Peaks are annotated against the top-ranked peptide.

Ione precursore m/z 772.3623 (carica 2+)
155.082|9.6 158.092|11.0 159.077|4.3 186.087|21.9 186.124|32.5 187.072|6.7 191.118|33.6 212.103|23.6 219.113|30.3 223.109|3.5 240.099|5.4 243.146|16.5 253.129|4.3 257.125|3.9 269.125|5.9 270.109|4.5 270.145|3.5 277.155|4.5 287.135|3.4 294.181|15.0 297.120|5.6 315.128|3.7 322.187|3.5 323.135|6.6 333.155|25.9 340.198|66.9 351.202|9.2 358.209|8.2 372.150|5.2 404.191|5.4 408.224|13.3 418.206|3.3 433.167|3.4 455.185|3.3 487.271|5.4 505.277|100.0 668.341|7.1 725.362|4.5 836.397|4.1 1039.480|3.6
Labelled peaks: 294.181 [y2]; 351.202 [y3]; 408.224 [y4]; 505.277 [y5]; 668.341 [y6]; 725.362 [y7]; 1039.480 [y10]; 219.113 [b2]; 333.155 [b3]; 404.191 [b4]; 277.155 [y2-NH3]; 836.397 [y8-NH3]; 191.118 [a2]; 155.082 [int(PG)]; 158.092 [int(AN-CO)]; 159.077 [int(TG)]; 186.087 [int(AN)]; 186.124 [int(GK)]; 187.072 [int(GE)]; 212.103 [int(PGG)]; 243.146 [int(GGK)]; 257.125 [int(ANA)]; 269.125 [int(NAT-H2O)]; 287.135 [int(NAT)]; 297.120 [int(GEQ-H2O)]; 315.128 [int(GEQ)]; 340.198 [int(PGGK)]; 372.150 [int(GEQG)]
Interpretation: FANATGEQGYPGGKF, firm, 99%
Mods: none; Chemical formula: C70H98N18O22; Calculated mass: 1542.7103 Da; Matched intensity: 90%; Bond coverage: 10 of 14; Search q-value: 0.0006; From protein: Chlorophyll a-b binding protein, chloroplastic (11430346, G7INT9); Location: 188-202; Residues whose order the peaks leave open: F1-A2, G6-Q8, K14-F15

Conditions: Organism of origin: Medicago x varia. The study examines how tannin supplementation affects the fate of dietary alfalfa protein along the ruminant digestive tract, using a dynamic in vitro digester under controlled conditions. Peptides and proteins released during digestion were identified by high-resolution LC-MS/MS with label-free quantitation. Enzyme field: none; sample not digested.